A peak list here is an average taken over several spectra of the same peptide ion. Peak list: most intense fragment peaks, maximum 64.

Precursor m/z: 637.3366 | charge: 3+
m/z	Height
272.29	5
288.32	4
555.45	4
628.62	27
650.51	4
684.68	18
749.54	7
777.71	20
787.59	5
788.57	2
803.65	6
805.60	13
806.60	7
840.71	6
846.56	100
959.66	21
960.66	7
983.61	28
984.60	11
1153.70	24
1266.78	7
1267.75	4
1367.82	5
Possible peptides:
* VC[Carbamidomethyl]PSVTLGLHPGEAFAVR (prob. 90%)
Explained intensity: 69% | Cleavages seen: 7 of 17
Labelled peaks: 749.54 (y7), 846.56 (y8), 983.61 (y9), 1153.70 (y11), 1266.78 (y12), 1367.82 (y13), 684.68 (y13(2+)), 777.71 (y15(2+)), 272.29 (b5(2+)), 984.60 (y9 iso1), 1267.75 (y12 iso1)

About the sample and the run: The specimen is from Zea mays. MS2 fragmentation method: HCD. Fragment masses are of low resolution, good to about 0.5 m/z.